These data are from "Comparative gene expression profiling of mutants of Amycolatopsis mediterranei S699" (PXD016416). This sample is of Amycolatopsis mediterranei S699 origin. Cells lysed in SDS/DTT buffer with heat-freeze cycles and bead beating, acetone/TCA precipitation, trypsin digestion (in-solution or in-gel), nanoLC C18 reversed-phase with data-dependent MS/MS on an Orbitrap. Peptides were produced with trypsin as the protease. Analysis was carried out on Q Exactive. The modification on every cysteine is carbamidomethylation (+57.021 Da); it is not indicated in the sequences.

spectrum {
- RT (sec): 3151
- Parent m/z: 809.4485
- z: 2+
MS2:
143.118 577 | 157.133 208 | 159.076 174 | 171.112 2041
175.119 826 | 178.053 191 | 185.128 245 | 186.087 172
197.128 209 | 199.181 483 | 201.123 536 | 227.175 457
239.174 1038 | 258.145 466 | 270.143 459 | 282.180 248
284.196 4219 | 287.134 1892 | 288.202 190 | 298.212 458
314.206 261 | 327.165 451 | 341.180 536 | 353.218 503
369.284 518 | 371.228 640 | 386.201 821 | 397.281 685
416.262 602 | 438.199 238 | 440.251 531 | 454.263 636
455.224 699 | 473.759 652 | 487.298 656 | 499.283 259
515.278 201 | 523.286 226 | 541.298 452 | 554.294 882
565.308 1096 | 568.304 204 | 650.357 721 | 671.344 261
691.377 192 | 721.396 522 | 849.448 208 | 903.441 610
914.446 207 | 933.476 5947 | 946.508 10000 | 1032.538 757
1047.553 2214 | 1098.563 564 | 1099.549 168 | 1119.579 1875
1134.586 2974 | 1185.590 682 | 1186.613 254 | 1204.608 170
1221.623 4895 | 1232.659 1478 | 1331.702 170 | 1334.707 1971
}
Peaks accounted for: 175.119 [y1] | 288.202 [y2] | 416.262 [y4] | 487.298 [y5] | 650.357 [y6] | 721.396 [y7] | 849.448 [y8] | 946.508 [y9] | 473.759 [y9 2+] | 1047.553 [y10] | 1134.586 [y11] | 1221.623 [y12] | 1334.707 [y13] | 171.112 [b2] | 284.196 [b3] | 397.281 [b4] | 515.278 [y10-H2O 2+] | 1204.608 [y12-NH3] | 143.118 [a2] | 369.284 [a4] | 157.133 [internal AI-CO] | 185.128 [internal AI] | 199.181 [internal IL-CO] | 201.123 [internal LS] | 227.175 [internal IL] | 298.212 [internal AIL] | 314.206 [internal ILS] | 327.165 [internal TPQ]
Likeliest peptide: VAILSSTPQAYAGALR - 99%
Precursor mass error: -3.8 ppm
Matched intensity: 60%
Protein match: NADH-dependent dihydrogenase (RAM_03140, A0A9R0U632)
Measured neutral mass: 1616.882 Da
Order taken from the database: V1-A2, G13-A14
Probable second peptide in the scan: TGQVLSVPVGDGYLGR, 2+, precursor 809.43. Ions: 159.076 [b2] | 287.134 [b3] | 386.201 [b4] | 499.283 [b5] | 565.308 [y5] | 933.476 [y9] | 1032.538 [y10] | 1119.579 [y11] | 1232.659 [y12]